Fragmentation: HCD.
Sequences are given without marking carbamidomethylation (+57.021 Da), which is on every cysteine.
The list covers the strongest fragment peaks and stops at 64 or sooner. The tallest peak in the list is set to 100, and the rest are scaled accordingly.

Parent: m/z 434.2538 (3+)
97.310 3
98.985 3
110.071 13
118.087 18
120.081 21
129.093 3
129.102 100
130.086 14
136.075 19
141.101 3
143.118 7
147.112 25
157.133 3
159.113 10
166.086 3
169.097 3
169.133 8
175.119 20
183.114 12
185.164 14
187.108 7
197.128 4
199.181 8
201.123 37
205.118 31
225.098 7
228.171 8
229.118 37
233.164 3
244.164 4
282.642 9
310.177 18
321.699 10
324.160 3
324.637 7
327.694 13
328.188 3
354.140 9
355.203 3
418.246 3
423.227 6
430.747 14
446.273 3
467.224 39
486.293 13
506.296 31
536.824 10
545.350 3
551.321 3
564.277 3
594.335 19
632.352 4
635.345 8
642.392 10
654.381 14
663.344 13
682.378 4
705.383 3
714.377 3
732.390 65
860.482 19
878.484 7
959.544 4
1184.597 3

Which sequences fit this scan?
LDLVKPEPVYK [secure]

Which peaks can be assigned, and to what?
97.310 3 ?
98.985 3 ?
110.071 13 ?
118.087 18 ?
120.081 21 ?
129.093 3 ?
129.102 100 y1-H2O
130.086 14 y1-NH3
136.075 19 imm(Y)
141.101 3 ?
143.118 7 ?
147.112 25 y1
157.133 3 ?
159.113 10 ?
166.086 3 ?
169.097 3 ?
169.133 8 ?
175.119 20 ?
183.114 12 ?
185.164 14 ?
187.108 7 ?
197.128 4 ?
199.181 8 ?
201.123 37 a2
205.118 31 ?
225.098 7 ?
228.171 8 ?
229.118 37 b2
233.164 3 ?
244.164 4 ?
282.642 9 ?
310.177 18 y2
321.699 10 ?
324.160 3 ?
324.637 7 ?
327.694 13 ?
328.188 3 int(DLV)
354.140 9 ?
355.203 3 ?
418.246 3 ?
423.227 6 ?
430.747 14 y7^2+
446.273 3 ?
467.224 39 ?
486.293 13 ?
506.296 31 y4
536.824 10 y9^2+
545.350 3 ?
551.321 3 ?
564.277 3 ?
594.335 19 y10^2+
632.352 4 ?
635.345 8 y5
642.392 10 ?
654.381 14 ?
663.344 13 ?
682.378 4 ?
705.383 3 ?
714.377 3 y6-H2O
732.390 65 y6
860.482 19 y7
878.484 7 ?
959.544 4 y8
1184.597 3 ?

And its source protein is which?
Very-long-chain (3R)-3-hydroxyacyl-CoA dehydratase 3 (HACD3, Q9P035), residues 62 to 72.

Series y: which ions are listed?
y1, y2, y4, y5, y6, y7, y8, y9 and y10.

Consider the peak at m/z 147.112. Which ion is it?
That peak, m/z 147.112, is y1: the last residue (K), charge 1+.

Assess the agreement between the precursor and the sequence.
The m/z should be 434.2552 in theory, so the error is -3.3 ppm.